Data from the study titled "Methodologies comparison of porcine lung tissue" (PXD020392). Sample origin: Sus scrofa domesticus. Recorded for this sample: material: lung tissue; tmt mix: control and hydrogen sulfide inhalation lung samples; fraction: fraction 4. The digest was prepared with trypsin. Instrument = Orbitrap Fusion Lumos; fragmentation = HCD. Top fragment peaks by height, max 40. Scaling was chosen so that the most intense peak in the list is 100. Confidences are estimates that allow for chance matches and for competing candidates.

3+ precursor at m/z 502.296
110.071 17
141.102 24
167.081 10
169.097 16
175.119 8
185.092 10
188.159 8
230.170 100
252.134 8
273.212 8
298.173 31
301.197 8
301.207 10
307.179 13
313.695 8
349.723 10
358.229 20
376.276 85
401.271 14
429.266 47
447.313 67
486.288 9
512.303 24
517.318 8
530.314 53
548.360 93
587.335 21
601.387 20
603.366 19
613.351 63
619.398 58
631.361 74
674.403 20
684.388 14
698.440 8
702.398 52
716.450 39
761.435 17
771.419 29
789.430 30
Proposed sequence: [TMT6plex]-AGATTASPATAK[TMT6plex]
Match probability: 99%
Could also be: nothing close
Chemical formula: C59[13C]8H115N15[15N]2O21; Monoisotopic mass: 1503.8663 Da; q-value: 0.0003; Residues whose order the peaks leave open: none
Peak assignments:
110.071 17 none
141.102 24 PA-CO internal
167.081 10 SP-H2O internal
169.097 16 PA internal
175.119 8 none
185.092 10 SP internal
188.159 8 none
230.170 100 whole tag
252.134 8 none
273.212 8 a1
298.173 31 none
301.197 8 y4-H2O^2+
301.207 10 b1
307.179 13 none
313.695 8 none
349.723 10 y5-H2O^2+
358.229 20 b2
376.276 85 y1
401.271 14 a3
429.266 47 b3
447.313 67 y2
486.288 9 none
512.303 24 b4-H2O
517.318 8 none
530.314 53 b4
548.360 93 y3
587.335 21 none
601.387 20 y4-H2O
603.366 19 a5
613.351 63 b5-H2O
619.398 58 y4
631.361 74 b5
674.403 20 a6
684.388 14 b6-H2O
698.440 8 y5-H2O
702.398 52 b6
716.450 39 y5
761.435 17 a7
771.419 29 b7-H2O
789.430 30 b7